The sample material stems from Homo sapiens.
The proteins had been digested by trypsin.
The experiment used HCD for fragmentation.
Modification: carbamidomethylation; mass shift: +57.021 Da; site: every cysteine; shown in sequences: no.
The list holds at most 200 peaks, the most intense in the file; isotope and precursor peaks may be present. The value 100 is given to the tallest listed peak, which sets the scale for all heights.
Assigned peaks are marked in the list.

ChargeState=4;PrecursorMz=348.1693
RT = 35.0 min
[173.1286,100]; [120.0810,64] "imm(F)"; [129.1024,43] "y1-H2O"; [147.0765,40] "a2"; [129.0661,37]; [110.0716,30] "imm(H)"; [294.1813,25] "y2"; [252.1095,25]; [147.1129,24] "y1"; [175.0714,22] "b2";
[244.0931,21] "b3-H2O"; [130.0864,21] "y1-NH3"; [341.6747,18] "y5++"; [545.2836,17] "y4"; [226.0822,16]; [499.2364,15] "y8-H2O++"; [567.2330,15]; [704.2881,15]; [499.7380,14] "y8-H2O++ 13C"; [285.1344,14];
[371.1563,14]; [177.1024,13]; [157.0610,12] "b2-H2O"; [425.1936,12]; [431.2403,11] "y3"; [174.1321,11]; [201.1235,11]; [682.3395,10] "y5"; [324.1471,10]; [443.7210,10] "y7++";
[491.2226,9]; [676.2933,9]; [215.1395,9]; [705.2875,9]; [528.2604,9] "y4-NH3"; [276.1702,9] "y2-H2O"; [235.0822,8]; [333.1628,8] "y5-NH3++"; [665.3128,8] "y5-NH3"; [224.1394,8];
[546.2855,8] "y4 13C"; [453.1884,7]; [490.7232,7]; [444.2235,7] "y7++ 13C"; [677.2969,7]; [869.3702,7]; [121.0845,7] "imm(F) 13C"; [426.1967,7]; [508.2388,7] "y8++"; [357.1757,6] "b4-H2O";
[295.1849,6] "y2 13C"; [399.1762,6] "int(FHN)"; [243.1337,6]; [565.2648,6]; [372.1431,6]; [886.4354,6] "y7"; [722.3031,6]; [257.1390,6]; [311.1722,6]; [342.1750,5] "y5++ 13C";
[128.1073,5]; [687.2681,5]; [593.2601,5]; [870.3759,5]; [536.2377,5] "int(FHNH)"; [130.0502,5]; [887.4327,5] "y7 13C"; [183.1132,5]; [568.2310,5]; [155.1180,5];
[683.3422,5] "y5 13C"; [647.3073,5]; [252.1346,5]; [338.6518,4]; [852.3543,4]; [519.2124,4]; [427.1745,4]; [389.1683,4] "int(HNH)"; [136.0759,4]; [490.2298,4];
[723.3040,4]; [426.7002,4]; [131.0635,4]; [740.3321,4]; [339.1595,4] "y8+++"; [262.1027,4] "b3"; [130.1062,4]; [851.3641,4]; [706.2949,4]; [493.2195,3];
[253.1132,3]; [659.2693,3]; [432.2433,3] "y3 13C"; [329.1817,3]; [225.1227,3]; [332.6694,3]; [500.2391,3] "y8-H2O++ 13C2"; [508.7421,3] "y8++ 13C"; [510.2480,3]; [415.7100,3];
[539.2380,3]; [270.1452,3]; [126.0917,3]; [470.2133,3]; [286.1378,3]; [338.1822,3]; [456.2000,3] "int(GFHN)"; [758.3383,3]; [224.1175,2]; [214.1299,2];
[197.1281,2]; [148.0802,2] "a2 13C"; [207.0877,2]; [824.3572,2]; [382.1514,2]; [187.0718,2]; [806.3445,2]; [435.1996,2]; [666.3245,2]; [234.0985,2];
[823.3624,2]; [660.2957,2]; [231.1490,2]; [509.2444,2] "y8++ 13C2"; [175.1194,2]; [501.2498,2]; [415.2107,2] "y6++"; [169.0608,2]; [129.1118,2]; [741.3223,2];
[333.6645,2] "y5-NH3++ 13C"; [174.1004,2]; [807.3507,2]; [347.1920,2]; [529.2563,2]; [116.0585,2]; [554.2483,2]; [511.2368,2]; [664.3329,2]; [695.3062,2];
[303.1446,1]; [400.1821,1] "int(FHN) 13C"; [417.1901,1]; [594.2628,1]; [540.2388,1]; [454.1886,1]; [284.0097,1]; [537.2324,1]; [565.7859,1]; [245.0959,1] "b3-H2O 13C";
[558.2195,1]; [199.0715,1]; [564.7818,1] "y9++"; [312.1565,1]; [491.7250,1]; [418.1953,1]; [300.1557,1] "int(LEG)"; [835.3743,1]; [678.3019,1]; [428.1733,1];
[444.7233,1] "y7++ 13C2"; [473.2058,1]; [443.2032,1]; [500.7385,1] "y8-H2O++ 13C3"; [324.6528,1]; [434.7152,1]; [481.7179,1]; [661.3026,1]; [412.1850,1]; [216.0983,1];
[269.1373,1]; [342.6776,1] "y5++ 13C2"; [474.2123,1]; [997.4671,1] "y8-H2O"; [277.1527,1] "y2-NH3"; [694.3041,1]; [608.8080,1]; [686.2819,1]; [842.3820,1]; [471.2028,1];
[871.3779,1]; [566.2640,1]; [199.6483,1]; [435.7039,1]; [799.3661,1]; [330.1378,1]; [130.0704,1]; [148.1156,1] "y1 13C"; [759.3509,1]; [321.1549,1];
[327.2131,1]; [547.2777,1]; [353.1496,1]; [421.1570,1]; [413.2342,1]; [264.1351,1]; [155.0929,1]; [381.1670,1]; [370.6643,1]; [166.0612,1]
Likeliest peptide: SSSLEGFHNHFK
Confidence: firm, 99%
Formula: C62H88N18O19
Monoisotopic mass: 1388.6473 Da
Error: +0.6 ppm
Intensity explained: 45%